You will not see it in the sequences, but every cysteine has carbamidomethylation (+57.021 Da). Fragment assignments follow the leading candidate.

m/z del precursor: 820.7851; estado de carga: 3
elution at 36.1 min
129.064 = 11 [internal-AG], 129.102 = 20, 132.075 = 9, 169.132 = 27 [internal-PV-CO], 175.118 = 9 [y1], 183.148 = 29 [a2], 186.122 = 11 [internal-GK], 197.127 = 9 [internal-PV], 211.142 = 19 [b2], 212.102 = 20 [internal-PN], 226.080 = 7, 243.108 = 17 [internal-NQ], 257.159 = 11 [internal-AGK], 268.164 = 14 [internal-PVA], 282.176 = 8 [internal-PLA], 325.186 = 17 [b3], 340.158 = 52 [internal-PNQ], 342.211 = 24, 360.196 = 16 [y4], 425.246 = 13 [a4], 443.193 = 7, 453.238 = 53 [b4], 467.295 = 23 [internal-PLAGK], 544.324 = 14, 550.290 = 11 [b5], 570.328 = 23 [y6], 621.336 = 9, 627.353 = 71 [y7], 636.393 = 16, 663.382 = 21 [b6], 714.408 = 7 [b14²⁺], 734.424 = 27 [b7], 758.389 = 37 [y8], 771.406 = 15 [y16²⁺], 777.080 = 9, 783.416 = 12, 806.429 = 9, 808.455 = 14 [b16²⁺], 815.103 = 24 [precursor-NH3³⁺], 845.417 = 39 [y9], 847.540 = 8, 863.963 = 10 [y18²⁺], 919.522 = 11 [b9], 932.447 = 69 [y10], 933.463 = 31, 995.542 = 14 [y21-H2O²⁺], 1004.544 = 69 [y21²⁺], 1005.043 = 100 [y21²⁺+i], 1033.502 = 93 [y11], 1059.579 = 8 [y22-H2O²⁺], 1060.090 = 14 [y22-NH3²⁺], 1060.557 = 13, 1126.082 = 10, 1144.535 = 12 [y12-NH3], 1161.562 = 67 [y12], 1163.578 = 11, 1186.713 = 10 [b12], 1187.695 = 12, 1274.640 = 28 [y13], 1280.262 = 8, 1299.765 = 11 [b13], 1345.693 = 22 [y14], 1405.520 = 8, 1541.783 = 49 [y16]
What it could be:
#1 LPNQPLAGKPVAIQTSSMGPIGGAR (confident)
Formula: C107H182N32O32S | Calculated mass: 2459.3319 Da | Cleavages seen: 18 of 24 | Order taken from the database: L1-P2, G8-K9, P10-V11, P20-I21, G22-A24

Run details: Enzymatic digestion was performed using trypsin. The measurements used Orbitrap Exploris 480 as the mass spectrometer and HCD for fragmentation.